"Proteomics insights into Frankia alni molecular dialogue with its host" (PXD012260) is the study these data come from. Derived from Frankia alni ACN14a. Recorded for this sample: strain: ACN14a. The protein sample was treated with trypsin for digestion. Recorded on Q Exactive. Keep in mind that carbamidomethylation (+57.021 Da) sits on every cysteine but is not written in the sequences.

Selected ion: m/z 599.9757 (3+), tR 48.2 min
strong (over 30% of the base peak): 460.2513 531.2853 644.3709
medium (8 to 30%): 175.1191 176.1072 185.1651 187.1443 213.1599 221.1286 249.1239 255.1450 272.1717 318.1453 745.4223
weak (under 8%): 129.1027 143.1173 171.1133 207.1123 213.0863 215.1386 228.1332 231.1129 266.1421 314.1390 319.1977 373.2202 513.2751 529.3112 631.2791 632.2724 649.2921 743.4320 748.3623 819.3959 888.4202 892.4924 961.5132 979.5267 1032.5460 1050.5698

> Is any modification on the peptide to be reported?
No, nothing to report.

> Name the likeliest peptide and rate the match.
FTSNGAAVASFTIASTPR
Estimated confidence: near certain

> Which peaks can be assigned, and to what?
internal AV-CO	143.1173
internal AV	171.1133
y1	175.1191
internal TI-CO	187.1443
internal TI	215.1386
a2	221.1286
b2-H2O	231.1129
b2	249.1239
y2-NH3	255.1450
y2	272.1717
b3-H2O	318.1453
y3	373.2202
y4	460.2513
y5-H2O	513.2751
y5	531.2853
b7-H2O	631.2791
b7-NH3	632.2724
y6	644.3709
b7	649.2921
y7	745.4223
b8	748.3623
b9	819.3959
b10-H2O	888.4202
y8	892.4924
y9-H2O	961.5132
y9	979.5267
y10-H2O	1032.5460
y10	1050.5698

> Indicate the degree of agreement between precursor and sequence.
The calculated m/z is 599.9758, so the error is -0.2 ppm.